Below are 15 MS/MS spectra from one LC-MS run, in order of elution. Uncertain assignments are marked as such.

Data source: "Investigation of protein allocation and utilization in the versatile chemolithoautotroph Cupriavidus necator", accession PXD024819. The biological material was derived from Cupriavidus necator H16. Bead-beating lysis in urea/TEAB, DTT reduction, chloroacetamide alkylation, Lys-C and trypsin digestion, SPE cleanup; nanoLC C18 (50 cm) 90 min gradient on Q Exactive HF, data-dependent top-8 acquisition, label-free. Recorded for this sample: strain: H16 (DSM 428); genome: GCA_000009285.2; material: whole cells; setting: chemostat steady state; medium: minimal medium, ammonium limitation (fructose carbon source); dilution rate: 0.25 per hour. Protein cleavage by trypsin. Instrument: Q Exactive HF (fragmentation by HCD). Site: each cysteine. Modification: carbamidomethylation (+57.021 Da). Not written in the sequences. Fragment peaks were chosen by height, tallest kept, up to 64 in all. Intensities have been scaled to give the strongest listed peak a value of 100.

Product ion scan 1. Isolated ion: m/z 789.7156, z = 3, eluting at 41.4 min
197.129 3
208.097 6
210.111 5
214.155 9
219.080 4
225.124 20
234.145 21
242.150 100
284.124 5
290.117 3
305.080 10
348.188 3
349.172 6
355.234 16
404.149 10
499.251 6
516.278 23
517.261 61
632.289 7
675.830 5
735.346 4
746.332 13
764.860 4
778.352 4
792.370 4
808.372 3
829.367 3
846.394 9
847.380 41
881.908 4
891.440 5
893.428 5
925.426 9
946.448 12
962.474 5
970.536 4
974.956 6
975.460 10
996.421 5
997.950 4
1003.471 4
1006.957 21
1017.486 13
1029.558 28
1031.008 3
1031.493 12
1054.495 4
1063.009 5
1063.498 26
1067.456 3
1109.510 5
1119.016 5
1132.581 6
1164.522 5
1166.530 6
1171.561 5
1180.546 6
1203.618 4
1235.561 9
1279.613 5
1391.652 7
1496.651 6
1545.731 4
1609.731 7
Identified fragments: 234.145 [y2], 349.172 [y3], 517.261 [y5], 632.289 [y6], 746.332 [y7], 847.380 [y8], 946.448 [y9], 1017.486 [y10], 1164.522 [y11], 1235.561 [y12], 1391.652 [y14], 764.860 [y15++], 808.372 [y16++], 881.908 [y17++], 925.426 [y18++], 1006.957 [y19++], 1063.498 [y20++], 242.150 [b2], 355.234 [b3], 1132.581 [b10], 1203.618 [b11], 675.830 [b12++], 499.251 [y5-H2O], 829.367 [y8-H2O], 1171.561 [y12-CH4SO], 893.428 [y18-CH4SO++], 974.956 [y19-CH4SO++], 997.950 [y19-H2O++], 1031.493 [y20-CH4SO++], 1054.495 [y20-H2O++], 1119.016 [y21-NH3++], 225.124 [b2-NH3], 214.155 [a2], 219.080 [int AM[Oxidation]], 284.124 [int DPA], 290.117 [int AM[Oxidation]A], 975.460 [y19-CH4SO++ M+1]
Potential peptides:
- IQIYSFSHGVAM[Oxidation]AVTNDPAN[Deamidated]SK (prob. 0.95)

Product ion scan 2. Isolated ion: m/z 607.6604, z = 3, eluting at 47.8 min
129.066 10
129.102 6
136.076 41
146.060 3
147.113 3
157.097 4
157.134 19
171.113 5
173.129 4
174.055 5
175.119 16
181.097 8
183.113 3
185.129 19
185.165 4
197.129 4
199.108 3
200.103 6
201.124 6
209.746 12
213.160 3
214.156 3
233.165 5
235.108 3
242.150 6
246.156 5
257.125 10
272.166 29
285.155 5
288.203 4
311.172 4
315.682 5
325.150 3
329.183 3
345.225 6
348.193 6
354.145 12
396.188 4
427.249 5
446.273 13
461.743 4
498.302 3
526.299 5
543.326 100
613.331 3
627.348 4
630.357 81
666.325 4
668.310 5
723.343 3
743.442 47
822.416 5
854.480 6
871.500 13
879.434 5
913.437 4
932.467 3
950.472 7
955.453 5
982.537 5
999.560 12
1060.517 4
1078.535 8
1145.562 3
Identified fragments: 175.119 [y1], 246.156 [y2], 345.225 [y3], 446.273 [y4], 543.326 [y5], 272.166 [y5++], 630.357 [y6], 315.682 [y6++], 743.442 [y7], 871.500 [y8], 999.560 [y10], 185.129 [b2], 348.193 [b3], 666.325 [b5], 723.343 [b6], 822.416 [b7], 879.434 [b8], 950.472 [b9], 1078.535 [b10], 526.299 [y5-NH3], 613.331 [y6-NH3], 854.480 [y8-NH3], 427.249 [y8-H2O++], 982.537 [y10-NH3], 932.467 [b9-H2O], 1060.517 [b10-H2O], 157.134 [a2], 129.066 [int GA], 129.102 [int GV-CO], 157.097 [int GV], 171.113 [int VA], 173.129 [int LS-CO], 181.097 [int PT-H2O], 183.113 [int LS-H2O], 199.108 [int PT], 200.103 [int AQ], 201.124 [int LS], 214.156 [int QL-CO], 235.108 [int AY], 242.150 [int QL], 257.125 [int GAQ], 285.155 [int QGV], 311.172 [int QLS-H2O], 329.183 [int QLS], 354.145 [int YW[Trp->Kynurenin]], 136.076 [imm(Y)]
Potential peptides:
- LAYW[Trp->Kynurenin]QGVGAQLSPTVAR (prob. 0.85)
- other (prob. 0.15)

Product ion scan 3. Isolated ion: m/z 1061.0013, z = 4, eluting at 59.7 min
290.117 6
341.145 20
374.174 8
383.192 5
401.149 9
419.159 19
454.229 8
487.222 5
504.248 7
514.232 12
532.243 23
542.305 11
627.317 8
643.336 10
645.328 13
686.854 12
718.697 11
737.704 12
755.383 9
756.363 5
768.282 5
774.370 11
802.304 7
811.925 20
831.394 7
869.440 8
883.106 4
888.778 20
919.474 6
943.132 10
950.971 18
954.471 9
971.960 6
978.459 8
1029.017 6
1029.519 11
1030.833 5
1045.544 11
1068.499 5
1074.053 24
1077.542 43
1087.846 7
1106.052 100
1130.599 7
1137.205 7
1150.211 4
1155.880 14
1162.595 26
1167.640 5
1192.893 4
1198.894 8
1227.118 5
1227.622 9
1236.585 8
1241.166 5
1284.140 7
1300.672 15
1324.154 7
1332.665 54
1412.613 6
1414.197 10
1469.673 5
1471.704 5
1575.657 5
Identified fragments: 643.336 [y11++], 686.854 [y12++], 755.383 [y13++], 811.925 [y14++], 869.440 [y15++], 950.971 [y16++], 1029.017 [y18++], 1077.542 [y19++], 718.697 [y19+++], 1106.052 [y20++], 737.704 [y20+++], 1162.595 [y21++], 1227.118 [y22++], 1284.140 [y23++], 1332.665 [y24++], 888.778 [y24+++], 1414.197 [y25++], 943.132 [y25+++], 1471.704 [y26++], 1087.846 [y29+++], 1155.880 [y31+++], 1198.894 [y32+++], 1236.585 [y33+++], 290.117 [b3], 419.159 [b4], 532.243 [b5], 645.328 [b6], 774.370 [b7], 831.394 [b8], 978.459 [b9], 1412.613 [b13], 1575.657 [b14], 1045.544 [y19-CH4SO++], 1074.053 [y20-CH4SO++], 1130.599 [y21-CH4SO++], 1300.672 [y24-CH4SO++], 1324.154 [y24-NH3++], 401.149 [b4-H2O], 514.232 [b5-H2O], 627.317 [b6-H2O], 756.363 [b7-H2O], 504.248 [a5], 341.145 [int PNE], 374.174 [int MEL], 454.229 [int PNEI], 1029.519 [y18++ M+1], 1227.622 [y22++ M+1]
Potential peptides:
- SAMELLEGFGDFDYPNEIGPGVYDIHSPRVPSVQAM[Oxidation]ER with an M+2 precursor (prob. 0.98)

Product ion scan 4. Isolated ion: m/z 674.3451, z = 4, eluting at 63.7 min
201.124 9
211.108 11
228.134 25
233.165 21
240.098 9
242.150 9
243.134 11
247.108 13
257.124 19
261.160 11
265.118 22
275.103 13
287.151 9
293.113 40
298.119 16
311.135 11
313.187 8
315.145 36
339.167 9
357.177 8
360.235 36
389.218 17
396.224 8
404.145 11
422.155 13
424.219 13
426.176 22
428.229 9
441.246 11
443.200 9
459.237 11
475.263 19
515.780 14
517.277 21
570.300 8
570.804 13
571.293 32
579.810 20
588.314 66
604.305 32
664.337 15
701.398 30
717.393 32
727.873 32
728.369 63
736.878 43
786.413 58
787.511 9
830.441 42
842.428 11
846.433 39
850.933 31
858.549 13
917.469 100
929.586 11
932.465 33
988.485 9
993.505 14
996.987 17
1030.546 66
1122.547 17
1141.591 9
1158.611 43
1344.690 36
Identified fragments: 360.235 [y3], 475.263 [y4], 604.305 [y5], 717.393 [y6], 846.433 [y7], 917.469 [y8], 459.237 [y8++], 1030.546 [y9], 515.780 [y9++], 1158.611 [y10], 579.810 [y10++], 1344.690 [y11], 736.878 [y12++], 786.413 [y13++], 850.933 [y14++], 932.465 [y15++], 996.987 [y16++], 261.160 [b2], 389.218 [b3], 517.277 [b4], 588.314 [b5], 701.398 [b6], 830.441 [b7], 993.505 [b8], 1122.547 [b9], 1141.591 [y10-NH3], 570.804 [y10-H2O++], 664.337 [y11-NH3++], 727.873 [y12-H2O++], 728.369 [y12-NH3++], 842.428 [y14-NH3++], 570.300 [b5-H2O], 571.293 [b5-NH3], 233.165 [a2], 228.134 [int VQ], 242.150 [int LQ], 243.134 [int IE], 257.124 [int QQ], 265.118 [int EY-CO], 275.103 [int EY-H2O], 287.151 [int QW-CO], 293.113 [int EY], 313.187 [int QAI], 315.145 [int QW], 339.167 [int EVQ-H2O], 357.177 [int EVQ], 404.145 [int EYE-H2O], 422.155 [int EYE], 428.229 [int WQI], 441.246 [int LQQA]
Potential peptides:
- FLQQAIEYEVQWQIAEIEDGRK with an M+1 precursor (prob. 0.99)

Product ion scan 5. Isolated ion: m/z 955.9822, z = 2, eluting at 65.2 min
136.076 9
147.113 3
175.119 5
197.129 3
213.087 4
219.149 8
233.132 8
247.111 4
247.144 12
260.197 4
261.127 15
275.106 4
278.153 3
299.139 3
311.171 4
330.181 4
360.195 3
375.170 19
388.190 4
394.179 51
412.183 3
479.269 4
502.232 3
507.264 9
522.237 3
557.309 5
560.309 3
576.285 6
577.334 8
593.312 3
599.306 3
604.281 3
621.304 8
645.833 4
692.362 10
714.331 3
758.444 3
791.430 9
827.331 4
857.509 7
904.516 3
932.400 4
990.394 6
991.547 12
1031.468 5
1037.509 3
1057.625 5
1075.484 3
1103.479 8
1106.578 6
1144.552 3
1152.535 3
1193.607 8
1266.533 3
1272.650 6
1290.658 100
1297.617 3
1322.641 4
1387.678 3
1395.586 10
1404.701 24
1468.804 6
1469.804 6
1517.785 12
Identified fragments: 147.113 [y1], 260.197 [y2], 577.334 [y4], 692.362 [y5], 791.430 [y6], 904.516 [y7], 991.547 [y8], 1106.578 [y9], 1193.607 [y10], 1290.658 [y11], 645.833 [y11++], 1404.701 [y12], 1517.785 [y13], 247.144 [b2], 394.179 [b3], 507.264 [b4], 621.304 [b5], 560.309 [y4-NH3], 1272.650 [y11-H2O], 1387.678 [y12-NH3], 330.181 [b3-CH4SO], 557.309 [b5-CH4SO], 604.281 [b5-NH3], 219.149 [a2], 479.269 [a4], 593.312 [a5], 233.132 [int M[Oxidation]L-CO], 247.111 [int VM[Oxidation]], 261.127 [int M[Oxidation]L], 360.195 [int VM[Oxidation]L], 375.170 [int M[Oxidation]LN], 599.306 [int PSDSIV]
Potential peptides:
- FVM[Oxidation]LNPSDSIVDW[Dioxidation]VLK (prob. 0.90)

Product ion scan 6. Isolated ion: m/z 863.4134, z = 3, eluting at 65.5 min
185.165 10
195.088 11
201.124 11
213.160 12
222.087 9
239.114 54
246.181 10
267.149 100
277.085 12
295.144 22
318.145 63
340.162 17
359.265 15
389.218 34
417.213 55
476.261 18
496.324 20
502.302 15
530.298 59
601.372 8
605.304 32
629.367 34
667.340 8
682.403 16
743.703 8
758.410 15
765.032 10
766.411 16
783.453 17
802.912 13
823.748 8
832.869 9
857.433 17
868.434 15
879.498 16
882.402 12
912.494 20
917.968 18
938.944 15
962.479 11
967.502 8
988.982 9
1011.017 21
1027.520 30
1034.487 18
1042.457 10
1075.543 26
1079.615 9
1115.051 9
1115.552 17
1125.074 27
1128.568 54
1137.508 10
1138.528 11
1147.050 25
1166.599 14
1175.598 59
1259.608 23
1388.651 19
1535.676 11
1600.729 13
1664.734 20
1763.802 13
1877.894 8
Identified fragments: 246.181 [y2], 359.265 [y3], 496.324 [y4], 682.403 [y5], 783.453 [y6], 912.494 [y7], 1027.520 [y8], 1128.568 [y9], 1259.608 [y10], 1388.651 [y11], 1535.676 [y12], 1664.734 [y13], 832.869 [y13++], 1763.802 [y14], 882.402 [y14++], 938.944 [y15++], 1147.050 [y19++], 765.032 [y19+++], 295.144 [b2], 1600.729 [y13-CH4SO], 1115.051 [y19-CH4SO++], 1138.528 [y19-NH3++], 267.149 [a2], 318.145 [int PGY], 417.213 [int PGYV], 530.298 [int PGYVL], 629.367 [int PGYVLV], 1115.552 [y19-CH4SO++ M+1]
Potential peptides:
- FFPGYVLVEM[Oxidation]EMTDETWHLVK with an M+1 precursor (prob. 0.99)

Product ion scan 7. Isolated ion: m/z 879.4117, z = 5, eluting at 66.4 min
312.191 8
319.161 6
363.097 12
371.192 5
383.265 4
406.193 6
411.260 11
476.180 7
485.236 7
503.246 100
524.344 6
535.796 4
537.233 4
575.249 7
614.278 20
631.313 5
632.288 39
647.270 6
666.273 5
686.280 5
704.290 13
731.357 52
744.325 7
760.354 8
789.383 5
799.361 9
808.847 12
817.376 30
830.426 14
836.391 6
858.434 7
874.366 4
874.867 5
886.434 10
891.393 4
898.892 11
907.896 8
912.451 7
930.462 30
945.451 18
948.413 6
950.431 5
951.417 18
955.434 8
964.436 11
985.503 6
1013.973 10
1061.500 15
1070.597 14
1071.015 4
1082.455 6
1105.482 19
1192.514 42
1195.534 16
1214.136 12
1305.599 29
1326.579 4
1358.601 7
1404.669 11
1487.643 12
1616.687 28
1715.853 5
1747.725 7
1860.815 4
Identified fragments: 319.161 [y3], 406.193 [y4], 503.246 [y5], 632.288 [y6], 731.357 [y7], 830.426 [y8], 945.451 [y9], 1105.482 [y10], 1192.514 [y11], 1305.599 [y12], 1404.669 [y13], 1715.853 [y16], 858.434 [y16++], 371.192 [b4], 704.290 [b7], 817.376 [b8], 930.462 [b9], 1061.500 [b10], 485.236 [y5-H2O], 614.278 [y6-H2O], 686.280 [b7-H2O], 799.361 [b8-H2O], 912.451 [b9-H2O], 789.383 [a8], 312.191 [int PTL], 363.097 [int SCD], 411.260 [int PTLV], 476.180 [int LSCD], 524.344 [int PTLVL], 537.233 [int PFYE], 666.273 [int PFYEE]
Potential peptides:
- GIEASDMLLMPDSNTAHIDPFYEEPTLVLSCDVVEPSDGK with an M+1 precursor (prob. 0.90)

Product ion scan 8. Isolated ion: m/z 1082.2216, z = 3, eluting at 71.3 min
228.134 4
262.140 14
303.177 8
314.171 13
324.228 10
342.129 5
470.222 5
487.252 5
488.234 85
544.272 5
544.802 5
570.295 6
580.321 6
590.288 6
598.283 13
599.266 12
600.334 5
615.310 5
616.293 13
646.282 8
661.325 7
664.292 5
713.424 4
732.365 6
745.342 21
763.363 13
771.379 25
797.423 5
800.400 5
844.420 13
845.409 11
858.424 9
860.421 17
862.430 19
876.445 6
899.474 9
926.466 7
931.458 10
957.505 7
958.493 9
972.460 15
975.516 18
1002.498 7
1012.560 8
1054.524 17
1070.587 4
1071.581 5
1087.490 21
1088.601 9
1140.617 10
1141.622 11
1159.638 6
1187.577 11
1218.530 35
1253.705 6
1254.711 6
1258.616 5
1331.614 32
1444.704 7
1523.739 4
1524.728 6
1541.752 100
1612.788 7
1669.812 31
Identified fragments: 262.140 [y2], 488.234 [y4], 616.293 [y5], 745.342 [y6], 858.424 [y7], 972.460 [y8], 1087.490 [y9], 1218.530 [y10], 1331.614 [y11], 1444.704 [y12], 1541.752 [y13], 771.379 [y13++], 1612.788 [y14], 1669.812 [y15], 314.171 [b3], 763.363 [b7], 862.430 [b8], 975.516 [b9], 1088.601 [b10], 1159.638 [b11], 470.222 [y4-H2O], 598.283 [y5-H2O], 599.266 [y5-NH3], 1523.739 [y13-H2O], 1524.728 [y13-NH3], 844.420 [b8-H2O], 845.409 [b8-NH3], 957.505 [b9-H2O], 958.493 [b9-NH3], 1070.587 [b10-H2O], 1071.581 [b10-NH3], 1141.622 [b11-H2O], 228.134 [int NL], 324.228 [int PII], 342.129 [int PED], 570.295 [int PIIMD]
Potential peptides:
- VVDFSNTVIIATSNLGAPIIMDNLEQPEDK with an M+1 precursor (prob. 0.99)

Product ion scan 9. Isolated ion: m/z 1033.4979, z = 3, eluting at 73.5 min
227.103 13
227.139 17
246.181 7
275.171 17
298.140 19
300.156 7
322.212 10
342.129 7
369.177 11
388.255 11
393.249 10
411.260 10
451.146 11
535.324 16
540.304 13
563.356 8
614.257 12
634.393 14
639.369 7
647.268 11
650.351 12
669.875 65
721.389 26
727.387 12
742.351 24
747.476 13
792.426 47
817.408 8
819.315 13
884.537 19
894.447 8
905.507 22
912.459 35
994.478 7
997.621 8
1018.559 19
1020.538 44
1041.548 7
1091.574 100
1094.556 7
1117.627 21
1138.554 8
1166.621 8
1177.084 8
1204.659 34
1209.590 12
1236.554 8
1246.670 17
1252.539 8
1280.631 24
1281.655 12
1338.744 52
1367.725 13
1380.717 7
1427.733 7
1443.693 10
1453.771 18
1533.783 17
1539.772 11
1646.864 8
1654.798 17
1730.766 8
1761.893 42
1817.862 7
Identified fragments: 275.171 [y3], 388.255 [y4], 535.324 [y5], 650.351 [y6], 721.389 [y7], 792.426 [y8], 905.507 [y9], 1020.538 [y10], 1091.574 [y11], 1204.659 [y12], 1367.725 [y13], 1539.772 [y15], 1654.798 [y16], 1817.862 [y17], 912.459 [b9], 1138.554 [b11], 1209.590 [b12], 1280.631 [b13], 1443.693 [b14], 1730.766 [b17], 894.447 [b9-H2O], 227.103 [int PE], 298.140 [int PEA], 300.156 [int IAD], 369.177 [int PEAA], 451.146 [int YN[Deamidated]GD], 614.257 [int PGDASW], 647.268 [int PEAAYN[Deamidated]]
Potential peptides:
- GLKPGDASWPEAAYN[Deamidated]GDYIADIAADFLAGK with an M+1 precursor (prob. 0.90)

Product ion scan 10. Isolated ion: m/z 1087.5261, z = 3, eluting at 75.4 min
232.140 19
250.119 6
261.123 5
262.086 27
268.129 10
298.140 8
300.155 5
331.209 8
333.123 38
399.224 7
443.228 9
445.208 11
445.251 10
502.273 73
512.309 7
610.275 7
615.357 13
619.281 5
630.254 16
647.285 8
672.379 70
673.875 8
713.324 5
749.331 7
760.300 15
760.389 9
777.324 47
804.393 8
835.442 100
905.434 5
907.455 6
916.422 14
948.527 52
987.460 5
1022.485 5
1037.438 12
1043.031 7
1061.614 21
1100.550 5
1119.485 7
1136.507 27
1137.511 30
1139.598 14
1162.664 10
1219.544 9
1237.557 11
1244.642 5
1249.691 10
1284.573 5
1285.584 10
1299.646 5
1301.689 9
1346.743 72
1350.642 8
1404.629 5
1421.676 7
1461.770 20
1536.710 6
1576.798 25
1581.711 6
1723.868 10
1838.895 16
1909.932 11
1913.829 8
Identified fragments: 232.140 [y2], 331.209 [y3], 445.251 [y4], 502.273 [y5], 615.357 [y6], 672.379 [y7], 835.442 [y8], 948.527 [y9], 1061.614 [y10], 1162.664 [y11], 1249.691 [y12], 1346.743 [y13], 673.875 [y13++], 1461.770 [y14], 1576.798 [y15], 1723.868 [y16], 1838.895 [y17], 1909.932 [y18], 262.086 [b2], 333.123 [b3], 630.254 [b6], 777.324 [b7], 1037.438 [b9], 1136.507 [b10], 1237.557 [b11], 1350.642 [b12], 1421.676 [b13], 1536.710 [b14], 1913.829 [b17], 713.324 [b7-CH4SO], 760.300 [b7-NH3], 1119.485 [b10-NH3], 1219.544 [b11-H2O], 749.331 [a7], 261.123 [int PY], 298.140 [int PAE], 300.155 [int LAD], 399.224 [int PSTL], 445.208 [int PAEF], 512.309 [int PSTLI], 1137.511 [b10 M+1]
Potential peptides:
- M[Oxidation]NAPAEFPYVTLADFDDPSTLIYGIGNVGR with an M+1 precursor (prob. 0.99)

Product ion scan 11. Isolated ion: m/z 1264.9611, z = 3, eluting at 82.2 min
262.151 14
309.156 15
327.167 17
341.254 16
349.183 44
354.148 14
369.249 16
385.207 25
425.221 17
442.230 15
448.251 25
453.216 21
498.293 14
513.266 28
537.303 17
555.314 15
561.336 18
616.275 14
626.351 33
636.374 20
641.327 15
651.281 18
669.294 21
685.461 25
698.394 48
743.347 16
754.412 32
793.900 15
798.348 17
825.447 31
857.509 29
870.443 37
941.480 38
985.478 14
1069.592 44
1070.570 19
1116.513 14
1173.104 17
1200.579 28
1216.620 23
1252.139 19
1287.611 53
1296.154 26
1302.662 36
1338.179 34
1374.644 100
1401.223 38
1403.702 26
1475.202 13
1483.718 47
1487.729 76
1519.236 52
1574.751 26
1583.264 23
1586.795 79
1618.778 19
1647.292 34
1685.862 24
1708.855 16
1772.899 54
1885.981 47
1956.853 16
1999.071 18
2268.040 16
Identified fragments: 262.151 [y2], 349.183 [y3], 448.251 [y4], 561.336 [y5], 698.394 [y6], 870.443 [y8], 941.480 [y9], 1200.579 [y11], 1287.611 [y12], 1374.644 [y13], 1487.729 [y14], 1586.795 [y15], 793.900 [y15++], 1685.862 [y16], 1772.899 [y17], 1885.981 [y18], 1999.071 [y19], 1173.104 [y23++], 1216.620 [y24++], 1252.139 [y25++], 1302.662 [y26++], 1338.179 [y27++], 1403.702 [y28++], 1483.718 [y29++], 1519.236 [y30++], 1583.264 [y31++], 1618.778 [y32++], 1647.292 [y33++], 369.249 [b4], 498.293 [b5], 555.314 [b6], 626.351 [b7], 754.412 [b8], 825.447 [b9], 985.478 [b10], 1116.513 [b11], 1475.202 [y29-NH3++], 1574.751 [y31-NH3++], 537.303 [b6-H2O], 341.254 [a4], 385.207 [int AALE]
Potential peptides:
- LAALEGAQACMATASGMSAILSVVLSSMQAGDHLVSSR with an M+2 precursor (prob. 0.99)

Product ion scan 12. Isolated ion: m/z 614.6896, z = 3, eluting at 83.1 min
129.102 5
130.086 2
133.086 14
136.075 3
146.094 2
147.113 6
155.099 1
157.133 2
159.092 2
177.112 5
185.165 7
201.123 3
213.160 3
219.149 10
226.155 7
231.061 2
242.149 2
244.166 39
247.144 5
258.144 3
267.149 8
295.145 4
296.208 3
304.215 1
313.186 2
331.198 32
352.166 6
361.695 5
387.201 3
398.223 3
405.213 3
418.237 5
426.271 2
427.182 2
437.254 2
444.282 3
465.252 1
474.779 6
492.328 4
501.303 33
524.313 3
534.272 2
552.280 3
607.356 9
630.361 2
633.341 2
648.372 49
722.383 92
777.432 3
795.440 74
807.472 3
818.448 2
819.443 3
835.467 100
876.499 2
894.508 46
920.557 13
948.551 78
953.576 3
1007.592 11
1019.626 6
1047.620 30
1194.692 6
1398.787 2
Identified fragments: 147.113 [y1], 244.166 [y2], 331.198 [y3], 444.282 [y4], 501.303 [y5], 648.372 [y6], 795.440 [y7], 398.223 [y7++], 894.508 [y8], 1007.592 [y9], 296.208 [b2], 492.328 [b4], 607.356 [b5], 722.383 [b6], 361.695 [b6++], 835.467 [b7], 418.237 [b7++], 948.551 [b8], 474.779 [b8++], 1047.620 [b9], 524.313 [b9++], 1194.692 [b10], 1398.787 [b12], 129.102 [y1-H2O], 130.086 [y1-NH3], 226.155 [y2-H2O], 313.186 [y3-H2O], 426.271 [y4-H2O], 242.149 [y5-H2O++], 630.361 [y6-H2O], 777.432 [y7-H2O], 876.499 [y8-H2O], 818.448 [b7-NH3], 807.472 [a7], 920.557 [a8], 1019.626 [a9], 185.165 [int LV-CO], 201.123 [int LS], 213.160 [int LV], 219.149 [int VF-CO], 231.061 [int DD], 247.144 [int VF], 258.144 [int GLS], 267.149 [int FF-CO], 295.145 [int FF], 352.166 [int FFG], 405.213 [int FGLS], 427.182 [int PVDD], 465.252 [int FFGL]
Potential peptides:
- [Delta:H(2)C(2)]-RLPVDDLLVFFGLSPK (prob. 0.70)
- other (prob. 0.30)

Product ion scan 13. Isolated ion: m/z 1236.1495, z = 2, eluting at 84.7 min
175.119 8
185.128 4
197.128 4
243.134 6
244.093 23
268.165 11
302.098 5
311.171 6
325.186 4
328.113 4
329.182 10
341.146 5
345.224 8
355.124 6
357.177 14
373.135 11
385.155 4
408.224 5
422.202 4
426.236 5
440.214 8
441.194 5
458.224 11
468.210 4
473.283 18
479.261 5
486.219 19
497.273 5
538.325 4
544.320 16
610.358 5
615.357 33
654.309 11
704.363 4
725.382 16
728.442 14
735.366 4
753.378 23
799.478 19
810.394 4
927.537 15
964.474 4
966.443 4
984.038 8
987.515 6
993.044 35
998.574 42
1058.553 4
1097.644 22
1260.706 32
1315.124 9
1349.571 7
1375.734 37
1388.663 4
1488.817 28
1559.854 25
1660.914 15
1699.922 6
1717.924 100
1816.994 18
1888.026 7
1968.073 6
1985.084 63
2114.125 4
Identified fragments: 175.119 [y1], 345.224 [y3], 473.283 [y5], 544.320 [y6], 615.357 [y7], 728.442 [y8], 799.478 [y9], 927.537 [y10], 998.574 [y11], 1097.644 [y12], 1260.706 [y13], 1375.734 [y14], 1488.817 [y15], 1559.854 [y16], 1660.914 [y17], 1717.924 [y18], 1816.994 [y19], 1888.026 [y20], 1985.084 [y21], 993.044 [y21++], 2114.125 [y22], 244.093 [b3], 357.177 [b4], 486.219 [b5], 654.309 [b7], 753.378 [b8], 810.394 [b9], 1699.922 [y18-H2O], 984.038 [y21-H2O++], 468.210 [b5-H2O], 735.366 [b8-H2O], 964.474 [b11-H2O], 329.182 [a4], 458.224 [a5], 725.382 [a8], 185.128 [int AL], 243.134 [int LE], 268.165 [int PAV], 325.186 [int PAVG], 426.236 [int PAVGT], 497.273 [int PAVGTA]
Potential peptides:
- GDALEPAVGTALDYVAQAIAAGAGLR with an M+1 precursor (prob. 0.99)

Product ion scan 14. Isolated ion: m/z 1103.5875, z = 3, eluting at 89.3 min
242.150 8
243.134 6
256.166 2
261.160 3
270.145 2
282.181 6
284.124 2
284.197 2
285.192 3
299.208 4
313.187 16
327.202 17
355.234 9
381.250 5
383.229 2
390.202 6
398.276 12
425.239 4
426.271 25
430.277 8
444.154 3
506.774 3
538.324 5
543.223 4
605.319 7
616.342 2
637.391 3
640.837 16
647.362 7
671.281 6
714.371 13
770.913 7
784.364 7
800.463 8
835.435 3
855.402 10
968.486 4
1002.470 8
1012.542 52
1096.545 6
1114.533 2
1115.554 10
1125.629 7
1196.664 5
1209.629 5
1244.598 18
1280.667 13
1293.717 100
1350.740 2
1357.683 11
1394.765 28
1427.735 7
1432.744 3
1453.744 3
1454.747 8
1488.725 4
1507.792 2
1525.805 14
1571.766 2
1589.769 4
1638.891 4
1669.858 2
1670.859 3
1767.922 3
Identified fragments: 430.277 [y4], 616.342 [y6], 800.463 [y8], 1012.542 [y10], 506.774 [y10++], 1125.629 [y11], 1196.664 [y12], 1293.717 [y13], 647.362 [y13++], 1394.765 [y14], 1525.805 [y15], 1638.891 [y16], 1767.922 [y17], 242.150 [b3], 313.187 [b4], 426.271 [b5], 968.486 [b10], 1096.545 [b11], 1209.629 [b12], 1280.667 [b13], 1427.735 [b14], 1669.858 [b16], 1507.792 [y15-H2O], 1432.744 [y27-H2O++], 285.192 [a4], 398.276 [a5], 243.134 [int LE], 256.166 [int AAL], 261.160 [int FL], 270.145 [int TPA], 282.181 [int ALP], 284.124 [int PDA], 327.202 [int AAAL], 383.229 [int TPAL], 390.202 [int FLE], 444.154 [int PGCE], 543.223 [int PGCEV], 671.281 [int PGCEVQ], 1670.859 [b16 M+1]
Potential peptides:
- VAAALPGCEVQLAFLELMTPALPDALADLAAR with an M+1 precursor (prob. 0.99)

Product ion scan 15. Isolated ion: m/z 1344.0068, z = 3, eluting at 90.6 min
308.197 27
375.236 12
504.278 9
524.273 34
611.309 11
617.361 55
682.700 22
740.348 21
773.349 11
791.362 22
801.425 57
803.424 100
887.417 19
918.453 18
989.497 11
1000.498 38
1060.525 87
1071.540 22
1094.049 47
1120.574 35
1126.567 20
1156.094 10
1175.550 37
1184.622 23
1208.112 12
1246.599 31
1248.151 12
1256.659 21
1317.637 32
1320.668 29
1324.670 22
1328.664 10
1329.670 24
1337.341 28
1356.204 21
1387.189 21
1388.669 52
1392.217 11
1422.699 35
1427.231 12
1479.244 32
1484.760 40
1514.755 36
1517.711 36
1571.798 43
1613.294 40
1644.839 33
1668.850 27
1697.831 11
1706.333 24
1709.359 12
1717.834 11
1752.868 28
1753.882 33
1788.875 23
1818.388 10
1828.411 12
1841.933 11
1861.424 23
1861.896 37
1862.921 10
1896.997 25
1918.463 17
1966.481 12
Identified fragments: 375.236 [y3], 504.278 [y4], 617.361 [y5], 803.424 [y7], 918.453 [y8], 989.497 [y9], 1060.525 [y10], 1175.550 [y11], 1246.599 [y12], 1317.637 [y13], 1388.669 [y14], 1517.711 [y15], 1717.834 [y17], 1788.875 [y18], 1094.049 [y21++], 1208.112 [y23++], 1387.189 [y26++], 1422.699 [y27++], 1479.244 [y28++], 1514.755 [y29++], 1644.839 [y31++], 1709.359 [y32++], 1752.868 [y33++], 308.197 [b3], 524.273 [b5], 611.309 [b6], 740.348 [b7], 887.417 [b8], 1000.498 [b9], 1071.540 [b10], 1184.622 [b11], 1484.760 [b14], 1841.933 [b17], 1120.574 [b20++], 1156.094 [b21++], 1320.668 [b24++], 1356.204 [b25++], 1427.231 [b27++], 1613.294 [b31++], 1706.333 [b33++], 1697.831 [b33-NH3++], 1753.882 [b34-H2O++], 1818.388 [b35-H2O++], 1918.463 [b37-H2O++], 1337.341 [precursor-H2O+++]
Potential peptides:
- PPLSESEFLALATQELDRIEATVEAAADAADADIEISR with an M+2 precursor (prob. 0.99)